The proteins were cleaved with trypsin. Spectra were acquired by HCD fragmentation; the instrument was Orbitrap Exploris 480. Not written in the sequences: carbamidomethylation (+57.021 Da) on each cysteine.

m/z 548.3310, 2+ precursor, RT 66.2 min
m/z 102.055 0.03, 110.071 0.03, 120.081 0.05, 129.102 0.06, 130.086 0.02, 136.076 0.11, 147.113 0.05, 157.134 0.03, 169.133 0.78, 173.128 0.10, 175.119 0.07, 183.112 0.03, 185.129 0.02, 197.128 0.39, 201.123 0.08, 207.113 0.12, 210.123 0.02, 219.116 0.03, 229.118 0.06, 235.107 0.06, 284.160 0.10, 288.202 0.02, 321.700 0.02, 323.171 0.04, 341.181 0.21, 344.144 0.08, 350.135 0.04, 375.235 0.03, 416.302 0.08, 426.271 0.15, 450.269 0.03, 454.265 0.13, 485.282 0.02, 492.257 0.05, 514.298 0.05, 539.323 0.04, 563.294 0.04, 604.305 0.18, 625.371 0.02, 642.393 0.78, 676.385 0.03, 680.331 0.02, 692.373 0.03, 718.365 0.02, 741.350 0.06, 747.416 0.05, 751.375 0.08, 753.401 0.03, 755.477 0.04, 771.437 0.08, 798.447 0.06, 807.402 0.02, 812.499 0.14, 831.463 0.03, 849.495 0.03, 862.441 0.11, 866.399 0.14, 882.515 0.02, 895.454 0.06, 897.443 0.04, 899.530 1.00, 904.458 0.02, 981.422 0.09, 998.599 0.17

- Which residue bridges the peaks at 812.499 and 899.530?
  Subtraction gives 87.031, which matches the residue mass of serine (S) (87.032).

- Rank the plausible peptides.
  PVSGIPELRK [99%]

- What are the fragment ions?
  - 102.055: imm. E
- 129.102: y(1)-18
- 130.086: y(1)-17
- 147.113: y(1)
- 169.133: a(2)
- 197.128: b(2)
- 284.160: b(3)
- 321.700: y(5)^2
- 323.171: b(4)-18
- 341.181: b(4)
- 416.302: y(3)
- 426.271: a(5)
- 450.269: y(8)^2
- 454.265: b(5)
- 539.323: prec-18^2
- 625.371: y(5)-17
- 642.393: y(5)
- 755.477: y(6)
- 812.499: y(7)
- 899.530: y(8)
- 998.599: y(9)